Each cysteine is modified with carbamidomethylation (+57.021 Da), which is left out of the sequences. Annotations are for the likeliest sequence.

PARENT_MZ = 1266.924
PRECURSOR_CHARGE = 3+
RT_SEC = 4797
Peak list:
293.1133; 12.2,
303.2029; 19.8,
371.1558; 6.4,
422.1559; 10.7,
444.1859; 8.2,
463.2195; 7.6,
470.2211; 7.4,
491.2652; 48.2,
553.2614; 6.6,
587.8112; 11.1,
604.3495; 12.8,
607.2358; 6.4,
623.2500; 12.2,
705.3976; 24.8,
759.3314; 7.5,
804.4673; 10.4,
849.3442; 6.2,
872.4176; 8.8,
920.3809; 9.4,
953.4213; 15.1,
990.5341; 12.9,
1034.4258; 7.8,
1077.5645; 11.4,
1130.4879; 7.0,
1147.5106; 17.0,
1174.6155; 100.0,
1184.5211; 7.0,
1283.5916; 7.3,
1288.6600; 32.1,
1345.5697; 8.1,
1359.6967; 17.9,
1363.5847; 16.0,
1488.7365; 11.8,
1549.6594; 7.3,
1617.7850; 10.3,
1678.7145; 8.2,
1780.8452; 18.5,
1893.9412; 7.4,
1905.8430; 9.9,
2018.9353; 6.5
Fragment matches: y3+ +VGK 303.20; y5+ +GM 491.27; y6+ +I 604.35; y7+ +T 705.40; y8+ +V 804.47; y10+ +GE 990.53; y11+ +S 1077.56; y12+ +P 1174.62; y12++ 587.81; y13+ +N 1288.66; y14+ +A 1359.70; y15+ +E 1488.74; y16+ +E 1617.79; y17+ +Y 1780.85; y18+ +I 1893.94; b4+ 463.22; b5+ +C 623.25; b7+ +PE 849.34; b8+ +A 920.38; b9+ +N 1034.43; b10+ +L 1147.51; b12+ +SE 1363.58; b13+ +W 1549.66; b14+ +E 1678.71; b16+ +QV 1905.84; b17+ +I 2018.94; b10-NH3+ 1130.49; b12-H2O+ 1345.57; int(YE) 293.11; int(PSGE) 371.16; int(YEE) 422.16; int(WEQ) 444.19; int(PSGEV) 470.22
Likeliest peptide: FSLDCPEANLSEWEQVIYEEANPSGEVTIGMVGK [0.99]
Molecular formula: C166H252N40O58S2
Calculated monoisotopic mass: 3797.7441 Da
Share of listed intensity explained: 90%
Cleavages seen: 23 of 33
Protein match: CTP synthase (pyrG, Q7N836)
Residues whose order the peaks leave open: F1-D4, P6-E7, S11-E12, Q15-V16, G25-E26, G30-M31, V32-K34

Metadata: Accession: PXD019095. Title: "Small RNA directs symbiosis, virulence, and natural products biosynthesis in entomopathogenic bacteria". The origin of the sample is Photorhabdus laumondii. The protease here was trypsin. Note that the instrument was Q Exactive.